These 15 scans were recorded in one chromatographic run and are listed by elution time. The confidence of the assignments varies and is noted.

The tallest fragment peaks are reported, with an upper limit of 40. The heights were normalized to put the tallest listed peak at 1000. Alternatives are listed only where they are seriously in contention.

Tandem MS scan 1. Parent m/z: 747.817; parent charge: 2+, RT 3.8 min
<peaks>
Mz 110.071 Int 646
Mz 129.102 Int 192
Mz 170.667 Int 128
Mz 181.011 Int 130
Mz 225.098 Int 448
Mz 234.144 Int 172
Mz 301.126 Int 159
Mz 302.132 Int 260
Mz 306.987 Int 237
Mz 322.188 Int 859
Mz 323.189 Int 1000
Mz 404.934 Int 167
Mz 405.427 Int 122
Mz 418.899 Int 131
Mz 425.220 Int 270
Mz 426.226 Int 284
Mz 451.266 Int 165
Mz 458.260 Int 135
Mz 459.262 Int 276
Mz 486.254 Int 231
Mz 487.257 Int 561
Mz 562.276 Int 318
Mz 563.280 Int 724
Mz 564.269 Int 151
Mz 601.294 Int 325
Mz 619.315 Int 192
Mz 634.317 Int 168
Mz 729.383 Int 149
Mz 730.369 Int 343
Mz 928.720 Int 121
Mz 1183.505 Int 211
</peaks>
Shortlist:
- SHSSSASSAESQDSK (very likely, 90%)
Assigned peaks: y2+ 234.14; y5+ 564.27; y12+ 1183.51; b2+ 225.10; y1-H2O+ 129.10; Imm-H 110.07

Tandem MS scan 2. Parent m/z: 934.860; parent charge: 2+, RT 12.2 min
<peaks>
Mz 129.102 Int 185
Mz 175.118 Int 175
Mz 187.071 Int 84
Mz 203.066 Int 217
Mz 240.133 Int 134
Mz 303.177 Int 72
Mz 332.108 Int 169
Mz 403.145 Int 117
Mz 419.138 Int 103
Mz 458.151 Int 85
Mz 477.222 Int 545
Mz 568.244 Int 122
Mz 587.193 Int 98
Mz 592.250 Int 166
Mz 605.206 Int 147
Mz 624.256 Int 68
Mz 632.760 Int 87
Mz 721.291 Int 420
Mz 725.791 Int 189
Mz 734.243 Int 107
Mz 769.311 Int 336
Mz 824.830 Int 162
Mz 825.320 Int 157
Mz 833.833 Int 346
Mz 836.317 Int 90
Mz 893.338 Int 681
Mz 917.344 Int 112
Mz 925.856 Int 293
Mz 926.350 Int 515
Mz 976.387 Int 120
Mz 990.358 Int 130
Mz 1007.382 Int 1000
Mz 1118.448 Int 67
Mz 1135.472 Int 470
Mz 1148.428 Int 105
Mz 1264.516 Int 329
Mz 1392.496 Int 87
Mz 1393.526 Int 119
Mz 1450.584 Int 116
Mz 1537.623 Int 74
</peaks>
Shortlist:
- SDESGEEKNGDEDC[+71.0371]QR (very likely, 90%)
Assigned peaks: y1+ 175.12; y2+ 303.18; y3+ 477.22; y4+ 592.25; y5+ 721.29; y6+ 836.32; y7+ 893.34; y8+ 1007.38; y9+ 1135.47; y9++ 568.24; y10+ 1264.52; y10++ 632.76; y12+ 1450.58; y12++ 725.79; y13+ 1537.62; y13++ 769.31; y14++ 833.83; b2+ 203.07; b3+ 332.11; b4+ 419.14; b6+ 605.21; b7+ 734.24; b9+ 976.39; b11+ 1148.43; b13+ 1392.50; y8-NH3+ 990.36; y9-NH3+ 1118.45; y10-NH3++ 624.26; y14-H2O++ 824.83; y14-NH3++ 825.32; b5-H2O+ 458.15; b6-H2O+ 587.19; precursor-H2O++ 925.86; precursor-NH3++ 926.35; int GE 187.07; int ESGE 403.15

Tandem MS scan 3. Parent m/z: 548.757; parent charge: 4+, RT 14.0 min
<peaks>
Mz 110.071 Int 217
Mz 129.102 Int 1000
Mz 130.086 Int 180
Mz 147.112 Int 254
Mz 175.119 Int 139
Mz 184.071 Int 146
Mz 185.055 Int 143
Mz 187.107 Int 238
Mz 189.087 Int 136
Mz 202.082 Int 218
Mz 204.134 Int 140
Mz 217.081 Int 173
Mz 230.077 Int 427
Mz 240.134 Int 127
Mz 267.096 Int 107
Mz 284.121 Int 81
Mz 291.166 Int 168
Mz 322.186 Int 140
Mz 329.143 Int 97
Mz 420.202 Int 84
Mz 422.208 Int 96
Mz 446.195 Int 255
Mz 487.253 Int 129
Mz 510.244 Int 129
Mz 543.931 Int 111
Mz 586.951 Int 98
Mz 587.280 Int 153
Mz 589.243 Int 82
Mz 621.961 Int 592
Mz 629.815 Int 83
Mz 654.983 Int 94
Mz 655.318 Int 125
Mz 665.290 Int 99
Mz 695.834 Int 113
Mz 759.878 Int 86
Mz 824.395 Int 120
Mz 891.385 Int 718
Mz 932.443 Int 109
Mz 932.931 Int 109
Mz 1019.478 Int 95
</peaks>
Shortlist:
- NDVSEEKDQKKPENEMSGK (near certain, 99%)
Assigned peaks: y1+ 147.11; y2+ 204.13; y3+ 291.17; y4+ 422.21; y6+ 665.29; y8+ 891.39; y8++ 446.20; y9+ 1019.48; y9++ 510.24; y12++ 695.83; y13++ 759.88; y14++ 824.40; y16++ 932.44; y16+++ 621.96; y17+++ 654.98; b2+ 230.08; b3+ 329.14; y1-H2O+ 129.10; y1-NH3+ 130.09; y2-NH3+ 187.11; a2+ 202.08; int SE-CO 189.09; int SE 217.08; y17+++ isotope 655.32

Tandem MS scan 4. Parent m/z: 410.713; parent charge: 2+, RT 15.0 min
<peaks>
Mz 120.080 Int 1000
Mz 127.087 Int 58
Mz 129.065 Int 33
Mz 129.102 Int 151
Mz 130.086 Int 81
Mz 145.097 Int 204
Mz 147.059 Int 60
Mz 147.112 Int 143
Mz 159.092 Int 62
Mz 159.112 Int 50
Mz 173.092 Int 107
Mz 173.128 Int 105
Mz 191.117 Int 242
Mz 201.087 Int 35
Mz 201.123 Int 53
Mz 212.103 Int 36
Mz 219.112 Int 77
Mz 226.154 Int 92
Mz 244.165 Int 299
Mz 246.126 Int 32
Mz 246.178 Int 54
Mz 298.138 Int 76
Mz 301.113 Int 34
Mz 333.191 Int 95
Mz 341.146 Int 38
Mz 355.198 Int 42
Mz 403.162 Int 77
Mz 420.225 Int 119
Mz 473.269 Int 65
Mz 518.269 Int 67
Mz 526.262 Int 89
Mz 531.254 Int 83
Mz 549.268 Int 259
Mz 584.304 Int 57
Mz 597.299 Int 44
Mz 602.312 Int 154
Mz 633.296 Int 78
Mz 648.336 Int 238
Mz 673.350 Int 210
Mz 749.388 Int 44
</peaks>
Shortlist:
- ATVEC[+71.0371]VK (very likely, 90%)
- FAETQPK (long shot, 5%)
Another sequence also explains some of the peaks.
Assigned peaks for the first candidate: y1+ 147.11; y2+ 246.18; y3+ 420.23; y4+ 549.27; y5+ 648.34; y6+ 749.39; b2+ 173.09; y1-H2O+ 129.10; y1-NH3+ 130.09; y4-H2O+ 531.25; a2+ 145.10; a3+ 244.17; int VEC[+71.0371] 403.16
Apparently also in the isolation window: KPNEGADGQWK (3+), giving b2+ 226.15; y2+ 333.19; y4+ 518.27; b5+ 526.26; b6+ 597.30; y5+ 633.30

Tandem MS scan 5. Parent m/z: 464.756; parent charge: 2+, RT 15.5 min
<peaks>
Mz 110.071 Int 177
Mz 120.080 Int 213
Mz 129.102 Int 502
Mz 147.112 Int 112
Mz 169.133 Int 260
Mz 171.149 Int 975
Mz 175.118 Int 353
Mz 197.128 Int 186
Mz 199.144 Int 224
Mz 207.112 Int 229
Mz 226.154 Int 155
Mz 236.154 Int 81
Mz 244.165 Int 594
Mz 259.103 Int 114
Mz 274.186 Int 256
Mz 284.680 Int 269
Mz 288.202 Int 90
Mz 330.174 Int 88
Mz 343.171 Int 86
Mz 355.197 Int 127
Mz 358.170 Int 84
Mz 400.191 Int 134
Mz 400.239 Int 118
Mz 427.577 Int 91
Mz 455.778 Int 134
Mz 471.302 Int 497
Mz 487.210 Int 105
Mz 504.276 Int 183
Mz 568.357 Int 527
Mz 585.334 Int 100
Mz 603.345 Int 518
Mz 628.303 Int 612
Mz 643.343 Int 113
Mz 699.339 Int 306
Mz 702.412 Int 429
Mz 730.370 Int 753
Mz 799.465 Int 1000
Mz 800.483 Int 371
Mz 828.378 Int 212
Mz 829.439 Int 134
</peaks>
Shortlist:
- VVSGNVEPK (near certain, 99%)
Assigned peaks: y1+ 147.11; y2+ 244.17; y6+ 643.34; y7+ 730.37; y8+ 829.44; b2+ 199.14; y1-H2O+ 129.10; y3-H2O+ 355.20; a2+ 171.15; int SGN 259.10; int VSGN 358.17
Apparently also in the isolation window: KPVVTEVR (2+), giving y1+ 175.12; b2+ 226.15; y2+ 274.19; y4+ 504.28; y5+ 603.35; y6+ 702.41; y7+ 799.47

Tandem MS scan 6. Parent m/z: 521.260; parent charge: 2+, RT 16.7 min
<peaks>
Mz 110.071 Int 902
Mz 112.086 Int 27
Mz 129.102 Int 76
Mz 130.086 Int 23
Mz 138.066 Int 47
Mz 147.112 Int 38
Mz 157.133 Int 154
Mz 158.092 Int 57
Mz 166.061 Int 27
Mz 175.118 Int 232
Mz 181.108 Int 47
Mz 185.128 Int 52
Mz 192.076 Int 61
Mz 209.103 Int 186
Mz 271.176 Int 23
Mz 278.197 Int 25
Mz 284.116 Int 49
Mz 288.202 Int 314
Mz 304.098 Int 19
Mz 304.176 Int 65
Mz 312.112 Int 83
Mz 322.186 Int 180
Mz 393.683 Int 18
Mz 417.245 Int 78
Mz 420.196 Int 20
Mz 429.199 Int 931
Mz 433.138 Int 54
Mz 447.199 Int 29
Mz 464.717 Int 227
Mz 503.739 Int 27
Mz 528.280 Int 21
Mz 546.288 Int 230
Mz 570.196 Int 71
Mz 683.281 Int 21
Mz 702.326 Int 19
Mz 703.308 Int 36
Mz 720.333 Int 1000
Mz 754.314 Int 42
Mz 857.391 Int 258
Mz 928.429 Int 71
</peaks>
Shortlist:
- LAHC[+71.0371]EELR (very likely, 90%)
Assigned peaks: y1+ 175.12; y2+ 288.20; y3+ 417.25; y4+ 546.29; y5+ 720.33; y6+ 857.39; y6++ 429.20; y7+ 928.43; y7++ 464.72; b2+ 185.13; b3+ 322.19; b6+ 754.31; y1-NH3+ 158.09; y2-NH3+ 271.18; y4-H2O+ 528.28; y5-H2O+ 702.33; y5-NH3+ 703.31; y6-H2O++ 420.20; b3-H2O+ 304.18; a2+ 157.13; int AH-CO 181.11; int AH 209.10; int HC[+71.0371]-CO 284.12; int C[+71.0371]E 304.10; int HC[+71.0371] 312.11; int C[+71.0371]EE 433.14; int HC[+71.0371]EE 570.20; Imm-H 110.07; Imm-R-NH3 112.09

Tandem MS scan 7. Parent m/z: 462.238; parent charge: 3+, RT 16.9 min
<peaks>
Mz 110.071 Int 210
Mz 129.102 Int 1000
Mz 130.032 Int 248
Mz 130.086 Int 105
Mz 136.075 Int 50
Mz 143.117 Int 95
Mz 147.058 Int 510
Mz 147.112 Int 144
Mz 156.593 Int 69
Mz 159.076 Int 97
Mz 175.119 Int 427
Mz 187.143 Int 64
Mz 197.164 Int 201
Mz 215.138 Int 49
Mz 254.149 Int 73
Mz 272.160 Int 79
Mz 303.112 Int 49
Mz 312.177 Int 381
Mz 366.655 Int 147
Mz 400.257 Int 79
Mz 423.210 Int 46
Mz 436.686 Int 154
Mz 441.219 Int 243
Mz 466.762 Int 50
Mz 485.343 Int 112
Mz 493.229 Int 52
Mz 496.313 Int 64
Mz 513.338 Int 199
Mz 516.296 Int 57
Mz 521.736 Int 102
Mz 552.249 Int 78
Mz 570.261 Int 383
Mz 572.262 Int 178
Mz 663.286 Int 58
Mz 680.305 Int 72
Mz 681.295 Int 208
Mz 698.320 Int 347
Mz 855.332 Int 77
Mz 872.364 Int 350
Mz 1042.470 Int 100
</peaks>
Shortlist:
- KITGLC[+71.0371]QEEHR (very likely, 90%)
Assigned peaks: y1+ 175.12; y2+ 312.18; y2++ 156.59; y3+ 441.22; y4+ 570.26; y5+ 698.32; y6+ 872.36; y6++ 436.69; y7++ 493.23; y8+ 1042.47; y8++ 521.74; y9++ 572.26; b4+ 400.26; b5+ 513.34; y3-H2O+ 423.21; y4-H2O+ 552.25; y5-H2O+ 680.31; y5-NH3+ 681.30; y6-NH3+ 855.33; b5-NH3+ 496.31; a5+ 485.34; int TG 159.08; int IT-CO 187.14; int IT 215.14; int ITG-H2O 254.15; int ITG 272.16; int C[+71.0371]Q 303.11; Imm-H 110.07

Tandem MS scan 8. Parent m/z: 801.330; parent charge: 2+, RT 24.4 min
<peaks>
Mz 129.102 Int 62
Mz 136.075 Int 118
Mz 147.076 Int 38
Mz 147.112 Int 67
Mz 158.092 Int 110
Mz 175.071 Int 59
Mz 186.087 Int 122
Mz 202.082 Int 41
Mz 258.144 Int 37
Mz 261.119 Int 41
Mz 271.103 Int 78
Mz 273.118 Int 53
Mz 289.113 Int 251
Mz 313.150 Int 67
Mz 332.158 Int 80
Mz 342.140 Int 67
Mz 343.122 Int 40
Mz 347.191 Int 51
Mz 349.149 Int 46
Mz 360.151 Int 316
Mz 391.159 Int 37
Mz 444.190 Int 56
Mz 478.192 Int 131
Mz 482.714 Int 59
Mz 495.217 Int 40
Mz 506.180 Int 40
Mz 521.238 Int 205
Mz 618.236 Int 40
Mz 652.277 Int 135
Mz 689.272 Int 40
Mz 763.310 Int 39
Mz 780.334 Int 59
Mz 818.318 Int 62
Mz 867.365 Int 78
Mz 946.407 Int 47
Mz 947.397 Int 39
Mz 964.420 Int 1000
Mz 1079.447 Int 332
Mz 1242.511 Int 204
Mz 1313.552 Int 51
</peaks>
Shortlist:
- SSNAYDPSQMC[+71.0371]AEK (very likely, 90%)
Assigned peaks: y1+ 147.11; y3+ 347.19; y4+ 521.24; y5+ 652.28; y6+ 780.33; y7+ 867.37; y8+ 964.42; y8++ 482.71; y9+ 1079.45; y10+ 1242.51; y11+ 1313.55; b2+ 175.07; b3+ 289.11; b4+ 360.15; y1-H2O+ 129.10; y2-H2O+ 258.14; y6-NH3+ 763.31; y8-H2O+ 946.41; y8-NH3+ 947.40; b3-H2O+ 271.10; b4-H2O+ 342.14; b4-NH3+ 343.12; a2+ 147.08; a3+ 261.12; a4+ 332.16; int NA-CO 158.09; int NA 186.09; int SN 202.08; int SNA 273.12; int PSQ 313.15; int NAY 349.15; int PSQM 444.19; int PSQMC[+71.0371] 618.24; int PSQMC[+71.0371]A 689.27; Imm-Y 136.08

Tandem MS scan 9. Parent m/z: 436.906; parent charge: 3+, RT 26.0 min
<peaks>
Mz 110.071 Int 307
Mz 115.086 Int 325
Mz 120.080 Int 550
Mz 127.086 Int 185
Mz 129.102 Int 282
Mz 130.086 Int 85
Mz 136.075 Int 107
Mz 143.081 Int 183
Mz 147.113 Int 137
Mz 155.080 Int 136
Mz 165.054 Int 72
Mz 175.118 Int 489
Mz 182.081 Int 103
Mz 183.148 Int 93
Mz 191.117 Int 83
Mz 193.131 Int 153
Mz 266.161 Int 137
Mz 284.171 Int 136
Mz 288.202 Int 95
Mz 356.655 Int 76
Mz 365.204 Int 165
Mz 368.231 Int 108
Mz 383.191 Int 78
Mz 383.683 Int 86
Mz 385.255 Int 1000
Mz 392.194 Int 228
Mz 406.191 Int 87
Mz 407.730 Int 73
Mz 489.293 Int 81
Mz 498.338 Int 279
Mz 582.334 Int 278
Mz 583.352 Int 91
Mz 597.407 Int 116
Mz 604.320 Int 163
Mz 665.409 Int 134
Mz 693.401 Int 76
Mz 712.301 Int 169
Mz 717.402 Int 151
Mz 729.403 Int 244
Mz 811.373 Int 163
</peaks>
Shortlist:
- HKMGEEVIPLR (near certain, 99%)
Assigned peaks: y1+ 175.12; y2+ 288.20; y3+ 385.26; y3++ 193.13; y4+ 498.34; y5+ 597.41; b2+ 266.16; b6+ 712.30; b6++ 356.66; b7+ 811.37; b7++ 406.19; y3-NH3+ 368.23; Imm-H 110.07

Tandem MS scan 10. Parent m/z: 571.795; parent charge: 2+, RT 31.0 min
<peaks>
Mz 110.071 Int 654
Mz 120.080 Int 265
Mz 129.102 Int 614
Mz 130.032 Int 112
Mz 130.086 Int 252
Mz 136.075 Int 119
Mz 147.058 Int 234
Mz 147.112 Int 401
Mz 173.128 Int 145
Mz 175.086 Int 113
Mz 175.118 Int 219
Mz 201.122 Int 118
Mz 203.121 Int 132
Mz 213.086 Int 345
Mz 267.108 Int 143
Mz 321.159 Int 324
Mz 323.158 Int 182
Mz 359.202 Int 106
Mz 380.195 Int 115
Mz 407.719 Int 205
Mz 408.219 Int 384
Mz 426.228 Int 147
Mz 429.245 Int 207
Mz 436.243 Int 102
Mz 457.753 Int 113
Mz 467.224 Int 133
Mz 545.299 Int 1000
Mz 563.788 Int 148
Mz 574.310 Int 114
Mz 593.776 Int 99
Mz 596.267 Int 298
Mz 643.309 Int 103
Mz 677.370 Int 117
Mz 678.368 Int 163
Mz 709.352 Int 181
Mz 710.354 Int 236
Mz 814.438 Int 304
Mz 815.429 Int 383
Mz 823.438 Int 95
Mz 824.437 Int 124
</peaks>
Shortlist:
- [+42.0106]-STVHEILC[+71.0371]K (very likely, 90%)
Assigned peaks: y1+ 147.11; y2+ 321.16; b4+ 467.22; b5+ 596.27; b6+ 709.35; y1-H2O+ 129.10; y1-NH3+ 130.09; b2-H2O+ 213.09; int HEI 380.20; Imm-H 110.07

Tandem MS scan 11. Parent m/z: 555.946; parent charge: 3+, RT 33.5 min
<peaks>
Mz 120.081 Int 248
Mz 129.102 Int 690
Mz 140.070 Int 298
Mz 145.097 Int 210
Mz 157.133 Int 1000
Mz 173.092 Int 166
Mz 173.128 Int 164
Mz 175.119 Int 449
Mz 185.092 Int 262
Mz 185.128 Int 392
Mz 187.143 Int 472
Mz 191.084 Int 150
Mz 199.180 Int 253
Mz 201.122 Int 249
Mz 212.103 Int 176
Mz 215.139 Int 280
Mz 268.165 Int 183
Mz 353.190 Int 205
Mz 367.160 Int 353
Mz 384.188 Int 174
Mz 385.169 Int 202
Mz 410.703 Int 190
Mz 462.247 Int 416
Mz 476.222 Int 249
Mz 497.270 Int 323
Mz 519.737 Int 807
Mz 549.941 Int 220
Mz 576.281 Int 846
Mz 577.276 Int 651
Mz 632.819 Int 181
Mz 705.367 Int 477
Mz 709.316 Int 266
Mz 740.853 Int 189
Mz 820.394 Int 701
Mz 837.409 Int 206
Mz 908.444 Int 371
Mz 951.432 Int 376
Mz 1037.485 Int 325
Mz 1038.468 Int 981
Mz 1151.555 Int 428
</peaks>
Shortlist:
- QTATILSMDKDC[+71.0371]LR (very likely, 90%)
Assigned peaks: y1+ 175.12; y3+ 462.25; y4+ 577.28; y5+ 705.37; y5++ 353.19; y6+ 820.39; y6++ 410.70; y7+ 951.43; y7++ 476.22; y8+ 1038.47; y8++ 519.74; y9+ 1151.56; y9++ 576.28; y10++ 632.82; b2-H2O+ 212.10; b4-H2O+ 384.19; b4-NH3+ 385.17; b5-H2O+ 497.27; precursor-H2O+++ 549.94; int TA-CO 145.10; int TA 173.09; int LS-CO 173.13; int TI-CO 187.14; int LS 201.12; int TI 215.14
Apparently also in the isolation window: ALEEALEAKEEFER (3+), giving b2+ 185.13; y5+ 709.32; y6+ 837.41; y7+ 908.44; y8+ 1037.49

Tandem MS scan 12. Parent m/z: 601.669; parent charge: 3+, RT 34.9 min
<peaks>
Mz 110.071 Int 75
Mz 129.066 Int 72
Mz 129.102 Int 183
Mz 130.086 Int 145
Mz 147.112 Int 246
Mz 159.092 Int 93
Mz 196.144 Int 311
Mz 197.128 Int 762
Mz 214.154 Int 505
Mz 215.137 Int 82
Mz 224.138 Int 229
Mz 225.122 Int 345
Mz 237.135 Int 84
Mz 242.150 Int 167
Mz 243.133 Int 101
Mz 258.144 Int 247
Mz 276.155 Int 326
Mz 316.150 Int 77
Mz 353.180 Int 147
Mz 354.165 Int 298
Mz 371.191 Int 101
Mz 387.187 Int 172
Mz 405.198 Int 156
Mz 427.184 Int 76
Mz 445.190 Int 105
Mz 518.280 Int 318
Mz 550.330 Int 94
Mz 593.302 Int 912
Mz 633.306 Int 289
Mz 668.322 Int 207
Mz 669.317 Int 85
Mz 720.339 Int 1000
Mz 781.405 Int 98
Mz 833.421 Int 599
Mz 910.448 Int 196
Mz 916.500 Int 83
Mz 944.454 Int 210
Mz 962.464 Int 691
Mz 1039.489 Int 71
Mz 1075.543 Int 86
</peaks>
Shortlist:
- HVVTLLQVQDC[+71.0371]HVLK (toss-up, 60%)
Assigned peaks: y1+ 147.11; b2+ 237.14; b5+ 550.33; y1-H2O+ 129.10; y1-NH3+ 130.09; Imm-H 110.07
Apparently also in the isolation window: QLELSDLEEK (2+), giving b2+ 242.15; y2+ 276.16; b3+ 371.19; y3+ 405.20; y4+ 518.28; y5+ 633.31; y6+ 720.34; y7+ 833.42; y8+ 962.46

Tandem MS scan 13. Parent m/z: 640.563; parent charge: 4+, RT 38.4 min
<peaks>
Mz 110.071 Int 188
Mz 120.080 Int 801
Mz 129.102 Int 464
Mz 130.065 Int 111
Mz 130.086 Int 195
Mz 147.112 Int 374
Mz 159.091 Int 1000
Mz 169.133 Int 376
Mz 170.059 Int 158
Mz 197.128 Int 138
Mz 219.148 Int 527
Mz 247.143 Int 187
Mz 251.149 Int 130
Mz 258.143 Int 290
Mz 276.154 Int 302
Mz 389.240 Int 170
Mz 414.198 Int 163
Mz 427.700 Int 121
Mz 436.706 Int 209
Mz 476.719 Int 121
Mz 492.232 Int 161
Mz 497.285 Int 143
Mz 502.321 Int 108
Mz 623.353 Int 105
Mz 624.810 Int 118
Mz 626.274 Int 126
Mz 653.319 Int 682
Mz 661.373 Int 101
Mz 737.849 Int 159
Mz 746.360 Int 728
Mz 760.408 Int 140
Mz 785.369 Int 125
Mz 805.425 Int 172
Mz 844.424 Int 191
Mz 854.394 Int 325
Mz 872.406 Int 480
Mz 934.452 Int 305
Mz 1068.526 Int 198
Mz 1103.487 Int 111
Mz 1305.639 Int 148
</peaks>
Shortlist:
- FVIHC[+71.0371]NSPVWGADKC[+71.0371]EELLEK (very likely, 90%)
Assigned peaks: y1+ 147.11; y2+ 276.15; y3+ 389.24; y4+ 502.32; y6+ 760.41; y7+ 934.45; y10++ 624.81; y11+ 1305.64; y11++ 653.32; y12++ 746.36; y14++ 844.42; b2+ 247.14; b4+ 497.29; b6+ 785.37; b7+ 872.41; b7++ 436.71; b9+ 1068.53; y1-H2O+ 129.10; y1-NH3+ 130.09; y2-H2O+ 258.14; y12-NH3++ 737.85; b7-H2O+ 854.39; b7-H2O++ 427.70; b8-NH3++ 476.72; a2+ 219.15; int PV-CO 169.13; int PV 197.13; int IH 251.15; Imm-H 110.07; Imm-F 120.08; Imm-W 159.09

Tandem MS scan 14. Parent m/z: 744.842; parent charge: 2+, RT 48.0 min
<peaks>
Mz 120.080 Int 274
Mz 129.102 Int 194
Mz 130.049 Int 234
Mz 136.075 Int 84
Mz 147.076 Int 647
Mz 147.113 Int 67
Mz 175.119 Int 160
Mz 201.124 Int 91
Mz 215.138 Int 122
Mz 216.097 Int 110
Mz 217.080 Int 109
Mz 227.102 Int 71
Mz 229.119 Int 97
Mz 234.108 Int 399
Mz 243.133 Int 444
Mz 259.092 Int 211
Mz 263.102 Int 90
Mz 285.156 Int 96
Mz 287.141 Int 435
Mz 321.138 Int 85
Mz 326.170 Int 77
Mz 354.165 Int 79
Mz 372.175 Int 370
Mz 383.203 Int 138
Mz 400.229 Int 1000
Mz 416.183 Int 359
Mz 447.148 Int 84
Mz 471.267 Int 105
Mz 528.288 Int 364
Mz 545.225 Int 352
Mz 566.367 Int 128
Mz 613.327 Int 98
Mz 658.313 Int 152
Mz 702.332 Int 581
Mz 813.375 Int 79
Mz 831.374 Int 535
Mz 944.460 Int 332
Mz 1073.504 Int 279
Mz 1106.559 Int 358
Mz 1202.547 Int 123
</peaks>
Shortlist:
- [+42.0106]-MLEELEC[+71.0371]GAPGAR (very likely, 90%)
Assigned peaks: y1+ 175.12; y4+ 400.23; y5+ 471.27; y6+ 528.29; y7+ 702.33; y8+ 831.37; y9+ 944.46; y10+ 1073.50; y11+ 1202.55; b2+ 287.14; b3+ 416.18; b4+ 545.23; b5+ 658.31; y4-NH3+ 383.20; y8-H2O+ 813.38; int LE-CO 215.14; int LE 243.13; int EE 259.09; int LEE-H2O 354.17; int LEE 372.18

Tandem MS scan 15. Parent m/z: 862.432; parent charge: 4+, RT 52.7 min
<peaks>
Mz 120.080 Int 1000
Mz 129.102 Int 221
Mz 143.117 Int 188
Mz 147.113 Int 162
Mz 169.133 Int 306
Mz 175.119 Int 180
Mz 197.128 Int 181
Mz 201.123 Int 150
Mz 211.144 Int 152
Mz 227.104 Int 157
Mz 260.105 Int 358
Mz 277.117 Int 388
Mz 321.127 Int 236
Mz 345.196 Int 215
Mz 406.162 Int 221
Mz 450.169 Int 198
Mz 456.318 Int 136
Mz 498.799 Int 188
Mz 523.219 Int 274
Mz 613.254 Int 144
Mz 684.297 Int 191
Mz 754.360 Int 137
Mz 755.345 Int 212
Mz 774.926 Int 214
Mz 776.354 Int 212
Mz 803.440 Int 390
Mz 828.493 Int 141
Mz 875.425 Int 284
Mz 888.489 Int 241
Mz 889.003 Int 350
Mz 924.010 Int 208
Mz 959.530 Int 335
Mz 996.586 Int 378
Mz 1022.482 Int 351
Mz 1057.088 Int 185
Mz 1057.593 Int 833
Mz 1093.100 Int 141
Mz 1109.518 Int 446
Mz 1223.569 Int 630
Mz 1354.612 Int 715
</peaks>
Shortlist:
- (ac)-MFEEPEWAEAAPVAAGLGPVISRPPPAASSQNK (very likely, 90%)
Assigned peaks: y1+ 147.11; y15++ 774.93; y16++ 803.44; y18++ 888.49; y19++ 924.01; y20++ 959.53; y22++ 1057.59; y23++ 1093.10; b2+ 321.13; b3+ 450.17; y1-H2O+ 129.10; int FEE 406.16; int PEWAEA 684.30; Imm-F 120.08

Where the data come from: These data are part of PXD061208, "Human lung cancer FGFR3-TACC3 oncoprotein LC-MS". The origin of the sample is Homo sapiens. Proteins were proteolysed with trypsin. Peptides were fragmented with HCD and the spectra were recorded on Orbitrap Exploris 480.